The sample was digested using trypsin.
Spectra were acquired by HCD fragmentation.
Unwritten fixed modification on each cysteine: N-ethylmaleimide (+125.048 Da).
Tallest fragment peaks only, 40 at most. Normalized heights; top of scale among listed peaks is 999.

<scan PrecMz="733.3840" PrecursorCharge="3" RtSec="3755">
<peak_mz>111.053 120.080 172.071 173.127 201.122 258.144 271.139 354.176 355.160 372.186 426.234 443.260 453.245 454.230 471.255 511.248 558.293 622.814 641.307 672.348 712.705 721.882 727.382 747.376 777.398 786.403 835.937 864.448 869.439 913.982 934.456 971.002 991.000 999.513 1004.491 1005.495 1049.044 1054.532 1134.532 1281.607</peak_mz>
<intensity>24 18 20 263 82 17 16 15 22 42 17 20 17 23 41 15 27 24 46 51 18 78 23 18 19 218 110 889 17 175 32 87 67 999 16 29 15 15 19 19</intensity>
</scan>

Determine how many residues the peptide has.
21 amino acid residues.

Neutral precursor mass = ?
Taking the proton mass 1.00728 off the m/z and then multiplying by 3 gives 2197.130 Da.

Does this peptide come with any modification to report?
None to report.

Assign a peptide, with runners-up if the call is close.
* TVGNVGVEVVEGGEAIEEVRR, probability 99%

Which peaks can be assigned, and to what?
172.071,internal GN
173.127,a2
201.122,b2
258.144,b3
271.139,internal VGN
354.176,b4-H2O
355.160,b4-NH3
372.186,b4
443.260,a5
453.245,b5-H2O
454.230,b5-NH3
471.255,b5
511.248,b6-NH3
558.293,y10²⁺
622.814,y11²⁺
672.348,y12²⁺
721.882,y13²⁺
727.382,prec-H2O³⁺
777.398,y14-H2O²⁺
786.403,y14²⁺
835.937,y15²⁺
864.448,y16²⁺
913.982,y17²⁺
971.002,y18²⁺
991.000,y19-NH3²⁺
999.513,y19²⁺
1049.044,y20²⁺